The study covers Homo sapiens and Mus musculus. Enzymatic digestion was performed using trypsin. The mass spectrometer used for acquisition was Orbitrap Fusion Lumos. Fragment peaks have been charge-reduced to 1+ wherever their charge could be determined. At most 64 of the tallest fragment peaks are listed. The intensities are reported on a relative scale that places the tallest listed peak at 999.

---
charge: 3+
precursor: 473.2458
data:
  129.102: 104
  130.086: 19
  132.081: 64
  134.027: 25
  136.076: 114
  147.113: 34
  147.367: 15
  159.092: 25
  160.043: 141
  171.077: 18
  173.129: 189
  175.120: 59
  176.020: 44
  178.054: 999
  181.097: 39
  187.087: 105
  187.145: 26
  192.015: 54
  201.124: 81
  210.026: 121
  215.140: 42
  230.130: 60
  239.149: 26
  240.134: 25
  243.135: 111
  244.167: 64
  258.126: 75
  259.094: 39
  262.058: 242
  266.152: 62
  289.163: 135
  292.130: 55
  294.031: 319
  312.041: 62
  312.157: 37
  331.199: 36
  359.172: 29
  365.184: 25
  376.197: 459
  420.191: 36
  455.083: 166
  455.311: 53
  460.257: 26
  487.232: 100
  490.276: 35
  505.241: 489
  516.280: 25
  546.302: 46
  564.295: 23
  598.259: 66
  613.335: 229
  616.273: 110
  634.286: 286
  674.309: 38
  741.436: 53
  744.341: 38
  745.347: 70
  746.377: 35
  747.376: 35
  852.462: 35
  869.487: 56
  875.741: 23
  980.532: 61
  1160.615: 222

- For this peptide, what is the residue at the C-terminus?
  Lysine, i.e. K.

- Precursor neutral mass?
  1416.716 Da, where the mass equals 3 times (m/z − 1.00728).

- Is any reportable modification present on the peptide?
  None.

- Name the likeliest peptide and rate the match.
  AWYQQKPGQSPK
Confidence in the match: 0.99

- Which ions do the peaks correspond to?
  y1-18 = 129.102 | y1-17 = 130.086 | imm(Y) = 136.076 | y1 = 147.113 | imm(W) = 159.092 | y4^2+ = 230.130 | y2 = 244.167 | b2 = 258.126 | y3 = 331.199 | y9-18^2+ = 490.276 | y5 = 516.280 | y6 = 613.335 | y7 = 741.436 | y8-17 = 852.462 | y8 = 869.487 | y9-17 = 980.532 | y10 = 1160.615

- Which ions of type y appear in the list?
  y1, y2, y3, y4, y5, y6, y7, y8 and y10.

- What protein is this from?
  Immunoglobulin kappa chain variable 6-17 (Igkv6-17, P01633, Mus musculus), residues 75 to 86 (shared; other genes: 22).

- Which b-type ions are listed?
  b2.